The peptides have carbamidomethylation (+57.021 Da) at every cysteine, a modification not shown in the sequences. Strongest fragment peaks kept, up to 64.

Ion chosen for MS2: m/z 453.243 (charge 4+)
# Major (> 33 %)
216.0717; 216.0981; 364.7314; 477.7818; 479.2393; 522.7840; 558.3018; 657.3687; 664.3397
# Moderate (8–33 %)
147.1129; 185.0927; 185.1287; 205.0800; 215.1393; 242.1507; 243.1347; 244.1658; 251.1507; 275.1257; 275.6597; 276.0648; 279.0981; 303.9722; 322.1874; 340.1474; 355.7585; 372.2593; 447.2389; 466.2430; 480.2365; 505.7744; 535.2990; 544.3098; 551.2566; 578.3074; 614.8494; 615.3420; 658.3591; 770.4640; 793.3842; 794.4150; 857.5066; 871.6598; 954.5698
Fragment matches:
y1 +K: 147.11
y2 +P: 244.17
y3 +K: 372.26
y5 +GD: 544.31
y7 +LI: 770.46
y8 +S: 857.51
y9 +P: 954.57
y9^2+: 477.78
y10^2+ +D: 535.30
b2 +IH: 251.15
b4 +NN: 479.24
b5 +V: 578.31
y12-H2O^2+: 657.37
Candidate sequences: {"IHNNVYDPSLIGDKPK": "99%"}
Modifications: none
Elemental formula: C81H128N22O25
Monoisotopic mass: 1808.9421 Da
Share of listed intensity explained: 33%
Source protein: MAP kinase-activating death domain protein isoform X1 (madd, A0AC58G4V6)
Protein's organism: Danio rerio
Observed mass: 1808.943 Da

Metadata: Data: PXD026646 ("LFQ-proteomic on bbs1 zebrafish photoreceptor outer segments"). The sample derives from Danio rerio. Outer segments isolated from dissected retinae, sucrose gradient enrichment, iST kit digestion (trypsin), iRT spike-in; nanoLC C18 (M-Class) on Q Exactive HF-X, DDA top20 HCD, label-free quantification. Conditions of this sample: material: photoreceptor outer segments (retina); genotype: bbs1 knockout; time: adult, 5 months; extract: sucrose gradient enriched outer segments. The peptides result from digestion with trypsin. The peptide ions were fragmented by HCD.